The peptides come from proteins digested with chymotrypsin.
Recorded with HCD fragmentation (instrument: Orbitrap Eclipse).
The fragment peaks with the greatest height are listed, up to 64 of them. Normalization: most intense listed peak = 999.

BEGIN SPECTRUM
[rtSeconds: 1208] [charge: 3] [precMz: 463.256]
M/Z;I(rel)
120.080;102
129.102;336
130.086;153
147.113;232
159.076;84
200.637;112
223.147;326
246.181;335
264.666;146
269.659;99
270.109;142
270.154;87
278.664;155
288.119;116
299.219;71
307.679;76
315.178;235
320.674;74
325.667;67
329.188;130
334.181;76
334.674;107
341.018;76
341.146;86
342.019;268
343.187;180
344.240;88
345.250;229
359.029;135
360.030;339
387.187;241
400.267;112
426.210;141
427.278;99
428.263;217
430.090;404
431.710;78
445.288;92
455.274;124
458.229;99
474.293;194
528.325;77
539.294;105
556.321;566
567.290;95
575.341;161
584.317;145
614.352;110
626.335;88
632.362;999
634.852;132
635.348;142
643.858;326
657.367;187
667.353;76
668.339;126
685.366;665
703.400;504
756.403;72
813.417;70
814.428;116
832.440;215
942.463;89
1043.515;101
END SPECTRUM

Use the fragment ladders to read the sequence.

The precursor's neutral mass is 1386.746 Da, given m/z 463.256 and charge 3+.

The y ladder begins at 19.018 (water plus a proton) and is read from the C-terminus:
y1 147.113: +128.095 = K
y2 246.181: +99.068 = V
y3 345.250: +99.069 = V
y4 474.293: +129.043 = E
y5 575.341: +101.048 = T
y6 632.362: +57.021 = G
y7 703.400: +71.038 = A
y8 832.440: +129.040 = E
The last y ion falls 555.31 short of MH+, which corresponds to an unresolved gap

Here is the b series, read from the N-terminus and starting from a proton (1.007):
b2 159.076: +158.069 = a gap that fits A + S, or G + T (order open)
b3 315.178: +156.102 = R
b4 428.263: +113.085 = L/I
b5 556.321: +128.058 = Q
b6 685.366: +129.045 = E
b7 756.403: +71.037 = A
b8 813.417: +57.014 = G
b10 1043.515: +230.098 = a gap that fits E + T, or M + V (order open)
From the end of the b ladder to the whole peptide (MH+, less water): 326.23 = an unresolved gap

The steps fix {158.069}RLQEAGTEVVK, where a mass stands for residues that they leave open. Leu and Ile weigh the same, so both are written L.

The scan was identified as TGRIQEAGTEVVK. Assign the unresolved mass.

The gap of 158.069 is TG, calculated 158.069.
Total: 1386.747 Da calculated, 1386.746 Da from the precursor.

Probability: 99%
Peak labels: 147.113 = y1, 246.181 = y2, 345.250 = y3, 474.293 = y4, 575.341 = y5, 632.362 = y6, 703.400 = y7, 832.440 = y8, 643.858 = y12(2+), 159.076 = b2, 315.178 = b3, 428.263 = b4, 556.321 = b5, 278.664 = b5(2+), 685.366 = b6, 343.187 = b6(2+), 756.403 = b7, 813.417 = b8, 1043.515 = b10, 129.102 = y1-H2O, 130.086 = y1-NH3, 614.352 = y6-H2O, 307.679 = y6-H2O(2+), 814.428 = y8-H2O, 634.852 = y12-H2O(2+), 635.348 = y12-NH3(2+), 539.294 = b5-NH3, 269.659 = b5-H2O(2+), 270.154 = b5-NH3(2+), 667.353 = b6-H2O, 668.339 = b6-NH3, 334.181 = b6-H2O(2+), 334.674 = b6-NH3(2+), 400.267 = a4, 528.325 = a5, 657.367 = a6, 270.109 = internal GTE-H2O, 288.119 = internal GTE, 387.187 = internal GTEV, 455.274 = internal GRIQ